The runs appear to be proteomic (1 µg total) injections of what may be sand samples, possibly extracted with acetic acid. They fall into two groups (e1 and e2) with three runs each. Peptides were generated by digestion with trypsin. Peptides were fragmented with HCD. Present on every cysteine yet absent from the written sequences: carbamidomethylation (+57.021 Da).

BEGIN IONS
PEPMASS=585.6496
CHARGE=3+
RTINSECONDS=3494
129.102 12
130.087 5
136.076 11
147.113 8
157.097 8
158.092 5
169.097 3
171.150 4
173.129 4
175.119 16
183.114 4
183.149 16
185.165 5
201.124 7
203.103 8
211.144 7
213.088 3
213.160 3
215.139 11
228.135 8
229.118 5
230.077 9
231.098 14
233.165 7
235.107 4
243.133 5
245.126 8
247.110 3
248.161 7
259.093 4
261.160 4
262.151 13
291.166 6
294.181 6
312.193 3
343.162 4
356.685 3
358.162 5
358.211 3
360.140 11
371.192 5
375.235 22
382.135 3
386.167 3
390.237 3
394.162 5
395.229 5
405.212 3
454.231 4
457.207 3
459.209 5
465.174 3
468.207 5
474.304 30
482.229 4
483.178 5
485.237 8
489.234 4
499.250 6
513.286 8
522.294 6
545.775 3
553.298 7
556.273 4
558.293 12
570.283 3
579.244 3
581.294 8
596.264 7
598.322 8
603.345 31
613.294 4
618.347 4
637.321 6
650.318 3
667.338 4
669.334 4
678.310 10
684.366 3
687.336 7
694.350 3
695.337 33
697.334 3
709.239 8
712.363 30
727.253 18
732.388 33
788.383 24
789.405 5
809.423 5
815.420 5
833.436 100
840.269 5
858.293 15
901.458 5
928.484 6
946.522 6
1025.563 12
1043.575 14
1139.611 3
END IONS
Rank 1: VGVDNLNPLTEEVISR
Estimated confidence: 99%
Share of listed intensity explained: 68%
Bonds covered: 13 of 15
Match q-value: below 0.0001
Explained peaks: y1 175.119, y2 262.151, y3 375.235, y4 474.304, y5 603.345, y6 732.388, y7 833.436, y8 946.522, y9 1043.575, y9^2 522.294, b2 157.097, b4 371.192, b5 485.237, b6 598.322, b7 712.363, b8 809.423, y1-NH3 158.092, y2-NH3 245.126, y3-NH3 358.211, y7-H2O 815.420, y9-H2O 1025.563, y9-H2O^2 513.286, y10-H2O 1139.611, y12-NH3^2 684.366, b5-NH3 468.207, b6-NH3 581.294, b7-H2O 694.350, b7-NH3 695.337, a2 129.102, int. IS-CO 173.129, int. IS-H2O 183.114, int. PL-CO 183.149, int. VI-CO 185.165, int. IS 201.124, int. TE-CO 203.103, int. PL 211.144, int. TE-H2O 213.088, int. VI 213.160, int. LT 215.139, int. NL 228.135, int. EV 229.118, int. DN 230.077, int. TE 231.098, int. EE 259.093, int. PLT-H2O 294.181, int. PLT 312.193, int. DNL 343.162, int. EEV 358.162, int. TEE 360.140, int. GVDN 386.167, int. DNLN 457.207, int. TEEV 459.209